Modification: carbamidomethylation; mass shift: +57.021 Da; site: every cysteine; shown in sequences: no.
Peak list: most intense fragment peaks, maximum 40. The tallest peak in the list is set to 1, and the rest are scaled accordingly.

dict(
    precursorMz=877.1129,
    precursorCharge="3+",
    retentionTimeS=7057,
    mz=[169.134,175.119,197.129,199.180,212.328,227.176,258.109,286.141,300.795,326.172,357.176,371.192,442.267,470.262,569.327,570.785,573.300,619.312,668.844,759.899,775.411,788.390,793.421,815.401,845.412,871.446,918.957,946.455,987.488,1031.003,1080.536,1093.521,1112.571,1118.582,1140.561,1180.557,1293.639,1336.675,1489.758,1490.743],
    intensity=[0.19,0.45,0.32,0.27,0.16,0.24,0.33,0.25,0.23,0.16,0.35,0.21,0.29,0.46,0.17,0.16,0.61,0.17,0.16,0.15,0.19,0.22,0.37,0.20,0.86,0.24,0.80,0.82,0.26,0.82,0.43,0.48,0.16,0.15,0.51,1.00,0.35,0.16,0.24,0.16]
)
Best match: VGEALVSHPEVPVISFTGSQPTAER and a sodium ion in place of a proton (+21.982 Da), position not fixed by the fragments
Confidence: fairly confident, 90%
Fragment assignments:
1180.557: y11
845.412: y8
946.455: y9
1031.003: y19++
918.957: y17++
573.300: y5
1140.561: b11
1093.521: y10
470.262: b5
175.119: y1
1080.536: y20++
793.421: b8
1293.639: y12
357.176: b4
258.109: internal-GEA
197.129: internal-VP
442.267: a5
987.488: y18++
286.141: b3
1489.758: y14
871.446: parent-NH3+++
788.390: y7
371.192: internal-GEAL
169.134: internal-VP-CO
775.411: b8-H2O
619.312: b12++
569.327: b6
570.785: b11++
1336.675: b13
668.844: b13++
1112.571: a11
759.899: b15-H2O++

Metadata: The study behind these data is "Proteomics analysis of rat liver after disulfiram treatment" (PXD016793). Organism(s): Rattus norvegicus. Protease for the digest: trypsin. Fragmentation: HCD; instrument: Q Exactive.